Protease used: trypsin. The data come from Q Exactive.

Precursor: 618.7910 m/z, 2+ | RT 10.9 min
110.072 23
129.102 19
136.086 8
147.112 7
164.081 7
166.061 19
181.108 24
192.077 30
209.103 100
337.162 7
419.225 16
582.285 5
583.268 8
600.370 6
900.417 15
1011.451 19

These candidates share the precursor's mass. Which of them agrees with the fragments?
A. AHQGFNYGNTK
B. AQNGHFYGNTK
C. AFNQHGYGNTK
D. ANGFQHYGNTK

Choice A, AHQGFNYGNTK.

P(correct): 0.99
Fragment matches: 147.112: y1; 419.225: y4; 582.285: y5; 900.417: y8; 583.268: y10 2+; 209.103: b2; 337.162: b3; 129.102: y1-H2O; 1011.451: y9-NH3; 181.108: a2; 110.072: imm. H